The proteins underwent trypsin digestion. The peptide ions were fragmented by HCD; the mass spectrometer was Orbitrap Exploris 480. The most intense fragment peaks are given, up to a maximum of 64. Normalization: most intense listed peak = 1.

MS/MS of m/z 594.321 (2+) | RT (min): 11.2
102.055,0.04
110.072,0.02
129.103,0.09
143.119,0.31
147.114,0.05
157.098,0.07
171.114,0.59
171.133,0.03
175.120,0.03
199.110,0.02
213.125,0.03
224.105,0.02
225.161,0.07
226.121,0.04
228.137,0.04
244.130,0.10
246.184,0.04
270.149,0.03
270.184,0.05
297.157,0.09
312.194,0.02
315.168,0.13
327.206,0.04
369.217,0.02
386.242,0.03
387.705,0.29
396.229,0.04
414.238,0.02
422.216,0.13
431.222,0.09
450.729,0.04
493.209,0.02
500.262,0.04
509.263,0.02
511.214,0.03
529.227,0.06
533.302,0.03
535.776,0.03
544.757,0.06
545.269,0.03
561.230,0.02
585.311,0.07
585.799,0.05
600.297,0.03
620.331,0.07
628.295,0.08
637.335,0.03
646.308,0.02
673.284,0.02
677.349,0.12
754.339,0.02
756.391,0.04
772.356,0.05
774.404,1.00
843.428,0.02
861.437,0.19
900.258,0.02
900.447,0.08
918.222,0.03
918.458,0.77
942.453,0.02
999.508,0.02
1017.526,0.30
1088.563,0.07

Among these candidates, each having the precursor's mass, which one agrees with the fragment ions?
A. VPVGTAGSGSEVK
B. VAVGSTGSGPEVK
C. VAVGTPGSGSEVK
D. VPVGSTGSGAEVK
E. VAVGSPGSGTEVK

E, peptide VAVGSPGSGTEVK. For the b and y ions, the match counts are 4 for A, 15 for B, 12 for C, 4 for D and 18 for E.

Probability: 99%
Matched peaks:
* 147.114 = y1
* 246.184 = y2
* 533.302 = y5
* 620.331 = y6
* 677.349 = y7
* 774.404 = y8
* 387.705 = y8(2+)
* 861.437 = y9
* 431.222 = y9(2+)
* 918.458 = y10
* 1017.526 = y11
* 509.263 = y11(2+)
* 1088.563 = y12
* 171.114 = b2
* 270.184 = b3
* 327.206 = b4
* 414.238 = b5
* 942.453 = b11
* 129.103 = y1-H2O
* 756.391 = y8-H2O
* 843.428 = y9-H2O
* 422.216 = y9-H2O(2+)
* 900.447 = y10-H2O
* 450.729 = y10-H2O(2+)
* 999.508 = y11-H2O
* 500.262 = y11-H2O(2+)
* 535.776 = y12-H2O(2+)
* 396.229 = b5-H2O
* 637.335 = b8-H2O
* 143.119 = a2
* 386.242 = a5
* 585.311 = precursor-H2O(2+)
* 157.098 = int VG
* 226.121 = int VGS-H2O
* 228.137 = int AVG
* 244.130 = int VGS
* 315.168 = int AVGS
* 529.227 = int PGSGTE
* 102.055 = Imm-E